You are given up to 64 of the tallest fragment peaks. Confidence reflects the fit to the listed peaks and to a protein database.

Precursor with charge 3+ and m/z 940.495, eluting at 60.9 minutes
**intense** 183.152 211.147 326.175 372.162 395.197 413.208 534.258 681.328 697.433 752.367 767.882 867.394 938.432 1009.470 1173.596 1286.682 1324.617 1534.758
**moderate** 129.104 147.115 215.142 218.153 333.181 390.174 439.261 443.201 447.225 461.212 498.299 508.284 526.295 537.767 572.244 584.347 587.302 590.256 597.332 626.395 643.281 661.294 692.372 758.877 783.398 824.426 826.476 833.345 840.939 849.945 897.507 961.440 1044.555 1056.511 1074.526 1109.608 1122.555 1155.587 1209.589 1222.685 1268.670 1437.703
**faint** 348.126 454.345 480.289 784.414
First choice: KLM(+15.99)AEAGDKLVLPIDSLAADAFSNDAK
Certainty: 0.90
PTMs: oxidation on M3
Elemental formula: C123H203N31O42S
Theoretical neutral mass: 2818.4423 Da
Cleavages seen: 16 of 26
From protein: Phosphoglycerate kinase (pgk, A0AB35G0F9)
Taxon: Leuconostoc gelidum
What each peak is:
| m/z | ion |
|---|---|
| 129.104 | y1-H2O |
| 147.115 | y1 |
| 183.152 | int(LP-CO) |
| 211.147 | int(LP) |
| 218.153 | y2 |
| 326.175 | int(PID) |
| 333.181 | y3 |
| 348.126 | int(M(+15.99)AE) |
| 413.208 | int(PIDS) |
| 439.261 | int(LPID) |
| 447.225 | y4 |
| 454.345 | int(KLVL) |
| 461.212 | y9-NH3 2+ |
| 526.295 | int(PIDSL) |
| 534.258 | y5 |
| 597.332 | int(PIDSLA) |
| 681.328 | y6 |
| 752.367 | y7 |
| 758.877 | y15-H2O 2+ |
| 767.882 | y15 2+ |
| 824.426 | y16 2+ |
| 867.394 | y8 |
| 897.507 | b17-NH3 2+ |
| 938.432 | y9 |
| 1009.470 | y10 |
| 1122.555 | y11 |
| 1209.589 | y12 |
| 1324.617 | y13 |
| 1437.703 | y14 |
| 1534.758 | y15 |

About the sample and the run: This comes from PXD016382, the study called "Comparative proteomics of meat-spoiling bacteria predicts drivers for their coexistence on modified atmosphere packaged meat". Conditions of this sample: material: bacterial cells; medium: meat simulation medium; time: exponential growth phase. Cleaved with trypsin. Instrument = Q Exactive HF-X; fragmentation = HCD.